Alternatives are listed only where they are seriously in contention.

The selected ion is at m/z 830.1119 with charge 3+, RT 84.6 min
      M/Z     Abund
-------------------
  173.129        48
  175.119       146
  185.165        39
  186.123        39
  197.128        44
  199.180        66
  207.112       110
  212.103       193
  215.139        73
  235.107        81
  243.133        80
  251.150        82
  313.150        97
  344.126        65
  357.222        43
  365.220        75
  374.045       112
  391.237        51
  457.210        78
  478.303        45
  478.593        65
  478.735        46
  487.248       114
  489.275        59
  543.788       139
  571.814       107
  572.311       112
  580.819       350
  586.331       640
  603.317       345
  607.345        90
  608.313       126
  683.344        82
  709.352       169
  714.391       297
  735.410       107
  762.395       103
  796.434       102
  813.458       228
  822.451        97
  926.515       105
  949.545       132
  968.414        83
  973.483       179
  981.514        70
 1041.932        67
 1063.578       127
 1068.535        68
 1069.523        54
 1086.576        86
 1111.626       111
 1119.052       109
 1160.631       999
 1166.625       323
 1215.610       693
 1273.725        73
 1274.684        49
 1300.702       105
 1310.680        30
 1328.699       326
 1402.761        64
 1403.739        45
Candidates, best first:
#1 FSSGLRNPNLEIPNTLQELFAK [99%]
Modifications: none; Precursor error: +0.7 ppm; Intensity explained: 55%; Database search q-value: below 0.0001; Protein: General transcription factor 3C polypeptide 1 (Gtf3c1, Q8K284); Order not shown by the fragments: F1-S2, S3-N7, P8-N9, T15-L16, F20-K22
Peak assignments:
- 365.220: y3
- 478.303: y4
- 607.345: y5
- 735.410: y6
- 949.545: y8
- 1063.578: y9
- 1160.631: y10
- 580.819: y10++
- 1273.725: y11
- 1402.761: y12
- 235.107: b2
- 762.395: b7
- 973.483: b9
- 487.248: b9++
- 1086.576: b10
- 543.788: b10++
- 1215.610: b11
- 608.313: b11++
- 1328.699: b12
- 571.814: y10-H2O++
- 572.311: y10-NH3++
- 478.735: b9-NH3++
- 1310.680: b12-H2O
- 207.112: a2
- 1300.702: a12
- 197.128: internal-TL-H2O
- 212.103: internal-NP
- 215.139: internal-TL
- 243.133: internal-LE
- 313.150: internal-PNT

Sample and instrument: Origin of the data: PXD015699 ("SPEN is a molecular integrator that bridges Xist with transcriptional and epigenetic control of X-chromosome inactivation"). Organism: Mus musculus. Sample details: material: nuclear extract; extract: GFP-trap immunoprecipitate. Protease used: trypsin. Measured on Q Exactive HF-X (HCD).